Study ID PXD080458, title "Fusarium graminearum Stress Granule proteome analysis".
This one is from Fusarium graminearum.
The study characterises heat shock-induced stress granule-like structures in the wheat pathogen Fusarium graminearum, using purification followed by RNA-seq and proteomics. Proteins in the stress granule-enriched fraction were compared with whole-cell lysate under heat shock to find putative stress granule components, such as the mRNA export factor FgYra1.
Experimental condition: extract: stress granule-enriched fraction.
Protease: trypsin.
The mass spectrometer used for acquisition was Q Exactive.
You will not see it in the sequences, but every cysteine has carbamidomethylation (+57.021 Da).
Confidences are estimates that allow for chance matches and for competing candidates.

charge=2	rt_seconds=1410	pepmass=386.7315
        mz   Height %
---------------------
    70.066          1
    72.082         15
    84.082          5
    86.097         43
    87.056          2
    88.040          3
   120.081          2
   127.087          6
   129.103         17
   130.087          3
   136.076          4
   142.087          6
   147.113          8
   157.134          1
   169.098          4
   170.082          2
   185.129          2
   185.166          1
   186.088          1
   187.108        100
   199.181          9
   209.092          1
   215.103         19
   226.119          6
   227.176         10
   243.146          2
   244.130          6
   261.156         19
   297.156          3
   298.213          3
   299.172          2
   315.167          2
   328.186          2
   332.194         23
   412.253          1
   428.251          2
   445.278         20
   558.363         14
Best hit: DVILANK, 99%
Modifications: none
Elemental formula: C34H61N9O11
Intensity explained: 90%
Cleavages seen: 5 of 6
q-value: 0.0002
Protein match: 60S acidic ribosomal protein P0 (FUG_LOCUS477282, A0A4U9EUQ8)
Protein's organism: Gibberella zeae
Neutral mass: 771.448 Da
Stretches of unproven order: D1-V2
Ion assignments:
m/z 187.108: a2
m/z 86.097: imm. L/I
m/z 332.194: y3
m/z 445.278: y4
m/z 215.103: b2
m/z 261.156: y2
m/z 129.103: y1-18
m/z 72.082: imm. V
m/z 558.363: y5
m/z 227.176: int(IL)
m/z 199.181: int(IL-28)
m/z 147.113: y1
m/z 244.130: y2-17
m/z 84.082: imm. K-17
m/z 298.213: int(ILA)
m/z 130.087: y1-17
m/z 88.040: a1
m/z 315.167: y3-17
m/z 185.129: int(LA)
m/z 243.146: y2-18
m/z 299.172: int(LAN)
m/z 328.186: b3
m/z 87.056: imm. N
m/z 428.251: y4-17
m/z 157.134: int(LA-28)
m/z 186.088: int(AN)
m/z 412.253: int(ILAN)